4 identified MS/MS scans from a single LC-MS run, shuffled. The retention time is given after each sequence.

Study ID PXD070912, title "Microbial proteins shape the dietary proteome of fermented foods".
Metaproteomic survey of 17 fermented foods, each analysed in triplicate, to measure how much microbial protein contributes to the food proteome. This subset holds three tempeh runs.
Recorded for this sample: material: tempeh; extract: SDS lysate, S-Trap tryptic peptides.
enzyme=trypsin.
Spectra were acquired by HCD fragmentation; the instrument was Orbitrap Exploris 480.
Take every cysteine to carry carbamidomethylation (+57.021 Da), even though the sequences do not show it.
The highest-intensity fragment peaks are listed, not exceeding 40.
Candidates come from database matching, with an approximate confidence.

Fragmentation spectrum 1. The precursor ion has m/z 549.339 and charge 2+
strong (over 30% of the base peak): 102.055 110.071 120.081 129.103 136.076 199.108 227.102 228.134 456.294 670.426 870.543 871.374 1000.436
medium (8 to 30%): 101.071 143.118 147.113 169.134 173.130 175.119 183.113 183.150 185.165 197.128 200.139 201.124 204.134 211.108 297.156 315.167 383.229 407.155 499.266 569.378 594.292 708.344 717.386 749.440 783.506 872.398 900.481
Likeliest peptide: LNSLTLPALR [99%]
Marked peaks:
y(1)	175.119
a(2)	200.139
b(2)-NH3	211.108
b(2)	228.134
b(3)-H2O	297.156
b(3)	315.167
internal-TLPA	383.229
y(4)	456.294
y(5)	569.378
y(6)	670.426
y(7)	783.506
y(8)	870.543
RT: 75.8 min

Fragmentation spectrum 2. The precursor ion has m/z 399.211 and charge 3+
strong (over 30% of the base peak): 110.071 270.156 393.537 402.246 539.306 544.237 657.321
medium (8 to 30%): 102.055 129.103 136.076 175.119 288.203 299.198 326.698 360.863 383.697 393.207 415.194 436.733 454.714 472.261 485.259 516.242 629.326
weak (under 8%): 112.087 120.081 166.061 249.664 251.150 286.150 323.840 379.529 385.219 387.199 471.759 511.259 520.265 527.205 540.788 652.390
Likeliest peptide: REEELHNLR [99%]
Marked peaks:
E immonium	102.055
H immonium	110.071
R-NH3 immonium	112.087
y(1)	175.119
internal-LH	251.150
y(4)++	270.156
b(2)	286.150
y(2)	288.203
y(5)++	326.698
y(3)-NH3	385.219
a(3)	387.199
precursor-H2O+++	393.207
precursor-NH3+++	393.537
y(3)	402.246
b(3)	415.194
b(7)++	454.714
b(8)++	511.259
a(4)	516.242
y(8)++	520.265
b(4)-NH3	527.205
y(4)	539.306
b(4)	544.237
a(5)	629.326
y(5)	652.390
b(5)	657.321
RT: 37.5 min

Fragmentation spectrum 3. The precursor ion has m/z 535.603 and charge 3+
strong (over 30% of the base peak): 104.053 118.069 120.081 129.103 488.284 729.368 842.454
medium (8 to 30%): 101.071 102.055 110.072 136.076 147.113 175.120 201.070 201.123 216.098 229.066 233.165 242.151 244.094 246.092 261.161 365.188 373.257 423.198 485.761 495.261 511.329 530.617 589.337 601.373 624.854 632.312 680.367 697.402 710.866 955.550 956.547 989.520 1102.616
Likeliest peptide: MNEGALFLPHFNSK [99%]
Marked peaks:
E immonium	102.055
M immonium	104.053
H immonium	110.072
F immonium	120.081
y(1)-H2O	129.103
y(1)	147.113
internal-NE-CO	216.098
b(2)-NH3	229.066
internal-LF-CO	233.165
internal-GAL	242.151
internal-NE	244.094
b(2)	246.092
internal-LF	261.161
y(6)++	365.188
y(4)	495.261
y(5)	632.312
y(12)++	680.367
y(6)	729.368
y(7)	842.454
y(8)	989.520
y(9)	1102.616
RT: 73.3 min

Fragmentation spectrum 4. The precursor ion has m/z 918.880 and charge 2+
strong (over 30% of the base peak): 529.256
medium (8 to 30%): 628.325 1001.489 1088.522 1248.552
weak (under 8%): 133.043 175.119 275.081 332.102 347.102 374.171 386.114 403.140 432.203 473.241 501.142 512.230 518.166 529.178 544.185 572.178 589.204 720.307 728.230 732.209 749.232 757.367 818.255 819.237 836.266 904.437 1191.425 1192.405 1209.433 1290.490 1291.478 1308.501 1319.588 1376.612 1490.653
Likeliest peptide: ADCNGACSPFEVPPCR [99%]
Marked peaks:
C(cam) immonium	133.043
y(1)	175.119
internal-CN	275.081
internal-CNG	332.102
b(3)	347.102
internal-PFE	374.171
internal-CNGA	403.140
y(3)	432.203
internal-PFEV	473.241
b(5)-NH3	501.142
y(4)-NH3	512.230
b(5)	518.166
y(4)	529.256
b(6)-NH3	572.178
b(6)	589.204
y(5)	628.325
b(7)-NH3	732.209
b(7)	749.232
y(6)	757.367
b(8)-H2O	818.255
b(8)-NH3	819.237
b(8)	836.266
y(7)	904.437
y(8)	1001.489
y(9)	1088.522
b(11)-H2O	1191.425
b(11)-NH3	1192.405
b(11)	1209.433
y(10)	1248.552
b(12)-H2O	1290.490
b(12)-NH3	1291.478
b(12)	1308.501
y(11)	1319.588
y(12)	1376.612
y(13)	1490.653
RT: 63.8 min